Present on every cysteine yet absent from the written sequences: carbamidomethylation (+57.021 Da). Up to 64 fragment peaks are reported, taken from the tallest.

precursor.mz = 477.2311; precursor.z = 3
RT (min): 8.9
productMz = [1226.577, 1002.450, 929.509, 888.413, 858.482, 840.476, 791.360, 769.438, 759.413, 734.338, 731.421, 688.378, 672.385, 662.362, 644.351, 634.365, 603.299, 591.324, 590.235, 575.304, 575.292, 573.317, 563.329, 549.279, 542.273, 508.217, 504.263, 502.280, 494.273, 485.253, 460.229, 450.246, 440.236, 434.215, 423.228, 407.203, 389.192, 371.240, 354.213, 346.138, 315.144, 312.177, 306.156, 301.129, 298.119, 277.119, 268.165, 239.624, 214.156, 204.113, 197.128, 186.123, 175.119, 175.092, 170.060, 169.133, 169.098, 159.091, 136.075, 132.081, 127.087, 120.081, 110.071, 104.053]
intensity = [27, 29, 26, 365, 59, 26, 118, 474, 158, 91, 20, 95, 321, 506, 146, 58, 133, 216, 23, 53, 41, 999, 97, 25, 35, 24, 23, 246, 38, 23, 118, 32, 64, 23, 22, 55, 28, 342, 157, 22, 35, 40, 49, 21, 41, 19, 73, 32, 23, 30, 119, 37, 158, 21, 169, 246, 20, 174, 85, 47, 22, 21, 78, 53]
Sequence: WQLNPGMYQHR, probability 99%
Theoretical neutral mass: 1428.6721 Da | Error: -0.4 ppm | Cleavages seen: 9 of 10 | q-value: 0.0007
Fragment matches:
888.413  y7
159.091  imm(W)
175.119  y1
603.299  y4
791.360  y6
734.338  y5
136.075  imm(Y)
110.071  imm(H)
440.236  y3
104.053  imm(M)
298.119  b2-NH3
312.177  y2
542.273  b4
315.144  b2
1002.450  y8
1226.577  y10-NH3

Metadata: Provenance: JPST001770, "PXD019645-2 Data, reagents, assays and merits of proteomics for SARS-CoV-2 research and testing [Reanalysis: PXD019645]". Cleavage enzyme: trypsin. The experiment used Orbitrap Fusion Lumos as its mass spectrometer.